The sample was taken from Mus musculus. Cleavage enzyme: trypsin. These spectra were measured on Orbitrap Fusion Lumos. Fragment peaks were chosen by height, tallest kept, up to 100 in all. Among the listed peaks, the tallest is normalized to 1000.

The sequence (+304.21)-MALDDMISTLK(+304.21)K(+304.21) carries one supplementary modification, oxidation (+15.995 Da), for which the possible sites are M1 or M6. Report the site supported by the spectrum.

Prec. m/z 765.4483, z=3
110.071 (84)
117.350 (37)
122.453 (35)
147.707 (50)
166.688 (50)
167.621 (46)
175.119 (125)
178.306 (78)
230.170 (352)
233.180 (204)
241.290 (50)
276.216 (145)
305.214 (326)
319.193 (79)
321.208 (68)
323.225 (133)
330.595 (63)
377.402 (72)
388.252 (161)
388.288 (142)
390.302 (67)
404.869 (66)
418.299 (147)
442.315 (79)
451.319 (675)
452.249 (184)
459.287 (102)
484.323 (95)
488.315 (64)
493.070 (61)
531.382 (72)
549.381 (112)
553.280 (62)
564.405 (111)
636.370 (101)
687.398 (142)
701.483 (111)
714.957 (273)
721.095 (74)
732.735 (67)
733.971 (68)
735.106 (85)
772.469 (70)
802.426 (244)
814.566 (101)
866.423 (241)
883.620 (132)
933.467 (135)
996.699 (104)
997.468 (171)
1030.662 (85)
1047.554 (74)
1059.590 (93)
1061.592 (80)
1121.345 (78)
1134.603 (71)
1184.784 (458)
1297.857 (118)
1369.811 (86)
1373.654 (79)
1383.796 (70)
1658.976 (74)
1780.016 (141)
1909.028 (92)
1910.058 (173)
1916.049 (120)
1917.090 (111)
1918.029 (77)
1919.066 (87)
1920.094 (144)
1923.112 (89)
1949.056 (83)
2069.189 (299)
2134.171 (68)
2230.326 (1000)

(+304.21)-M(+15.99)ALDDMISTLK(+304.21)K(+304.21), modified at M1. The ions b1 at 452.249, y7 2+ at 714.957 and b5 at 866.423 fit M1 and not M6.

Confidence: near certain, 99%
Marked peaks: {"451.32": "y1", "1184.78": "y5", "305.21": "cleaved tag", "714.96": "y7 2+", "802.43": "b5-CH4SO", "866.42": "b5", "452.25": "b1", "997.47": "b6", "687.40": "b4-CH4SO", "1780.02": "b11-CH4SO", "933.47": "b6-CH4SO", "883.62": "y2", "1297.86": "y6", "549.38": "y4 2+", "996.70": "y3", "459.29": "b2-CH4SO", "636.37": "b3", "442.32": "y2 2+", "1658.98": "y9", "772.47": "y8 2+"}